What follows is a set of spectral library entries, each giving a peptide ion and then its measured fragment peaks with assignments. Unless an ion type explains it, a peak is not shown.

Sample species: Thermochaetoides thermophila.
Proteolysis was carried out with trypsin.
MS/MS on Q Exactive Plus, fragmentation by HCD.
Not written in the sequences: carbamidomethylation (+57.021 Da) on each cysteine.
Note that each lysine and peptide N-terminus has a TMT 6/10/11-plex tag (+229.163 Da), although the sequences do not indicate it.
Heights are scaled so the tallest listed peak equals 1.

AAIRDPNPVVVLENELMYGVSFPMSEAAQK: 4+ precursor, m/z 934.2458
104.052(0.03) = imm M | 120.080(0.06) = imm F | 136.075(0.12) = imm Y | 230.169(0.05) = cleaved tag | 244.092(0.10) = internal EN | 357.176(0.03) = internal LEN | 376.274(0.15) = y1 | 504.332(0.12) = y2 | 545.791(0.14) = y8(2+) | 575.369(0.14) = y3 |
582.339(0.07) = b9(2+) | 619.325(0.04) = y9(2+) | 631.872(0.22) = b10(2+) | 646.406(0.11) = y4 | 681.406(0.32) = b11(2+) | 737.949(0.29) = b12(2+) | 756.453(0.04) = b5 | 775.448(0.09) = y5 | 802.471(0.36) = b13(2+) | 859.490(0.22) = b14(2+) |
862.481(0.13) = y6 | 924.012(1.00) = b15(2+) | 972.038(0.05) = b16-17(2+) | 980.553(0.59) = b16(2+) | 993.523(0.05) = y7 | 1046.074(0.28) = b17(2+) | 1072.562(0.04) = y8-18 | 1090.572(0.83) = y8 | 1127.610(0.07) = b18(2+) | 1156.112(0.14) = b19(2+) |
1205.658(0.03) = b20(2+) | 1237.637(0.12) = y9 | 1240.161(0.06) = b21-18(2+) | 1240.663(0.12) = b21-17(2+) | 1262.741(0.03) = b10 | 1324.676(0.19) = y10
Match confidence: 0.99

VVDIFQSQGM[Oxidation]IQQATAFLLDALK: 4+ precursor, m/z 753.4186
101.070(0.12) = imm Q | 120.080(0.67) = imm F | 229.117(0.08) = internal DI | 230.169(0.23) = cleaved tag | 376.274(1.00) = y1 | 489.358(0.50) = y2 | 543.333(0.17) = b3 | 560.397(0.45) = y3 | 656.416(0.59) = b4 | 675.424(0.61) = y4 |
788.505(0.41) = y5 | 803.486(0.31) = b5 | 931.544(0.32) = b6 | 1000.566(0.12) = b7-18 | 1018.582(0.10) = b7 | 1048.660(0.08) = y7 | 1146.632(0.13) = b8 | 1463.771(0.11) = b11
Match confidence: 0.99

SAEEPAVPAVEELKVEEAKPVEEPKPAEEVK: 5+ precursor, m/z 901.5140
230.170(0.35) = cleaved tag | 376.274(0.18) = y1 | 475.343(0.09) = y2 | 517.282(0.15) = b3 | 646.324(0.54) = b4 | 678.418(0.27) = y8(2+) | 746.782(0.10) = y14(3+) | 807.461(0.12) = y10(2+) | 814.413(0.61) = b6 | 865.825(0.11) = y17(3+) |
885.481(0.12) = a7 | 898.114(0.17) = p-17(5+) | 905.520(0.53) = y12(2+) | 913.482(0.66) = b7 | 984.916(0.13) = y18(3+) | 1007.228(0.10) = b22(3+) | 1065.629(0.14) = y20(3+) | 1108.636(0.13) = y21(3+) | 1197.692(1.00) = y24(3+) | 1230.715(0.11) = y25(3+)
Match confidence: 0.99

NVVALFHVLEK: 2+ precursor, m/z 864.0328
110.071(0.35) = imm H | 120.080(0.16) = imm F | 230.170(1.00) = cleaved tag | 316.218(0.08) = a1 | 344.212(0.57) = b1 | 376.275(0.77) = y1 | 415.286(0.35) = a2 | 443.280(0.76) = b2 | 505.317(0.42) = y2 | 505.803(0.12) = b7(2+) |
514.353(0.10) = a3 | 542.349(0.74) = b3 | 555.335(0.09) = b8(2+) | 613.386(0.95) = b4 | 618.401(0.84) = y3 | 642.896(0.05) = y9(2+) | 698.471(0.09) = a5 | 717.470(0.56) = y4 | 726.470(0.84) = b5 | 845.544(0.10) = a6 |
854.529(0.76) = y5 | 873.539(0.78) = b6 | 982.605(0.12) = a7 | 1001.597(0.59) = y6 | 1010.599(0.44) = b7 | 1109.667(0.28) = b8 | 1114.681(0.32) = y7 | 1185.717(0.47) = y8 | 1222.750(0.13) = b9 | 1284.786(0.34) = y9 |
1351.798(0.14) = b10 | 1383.858(0.11) = y10
Match confidence: 0.99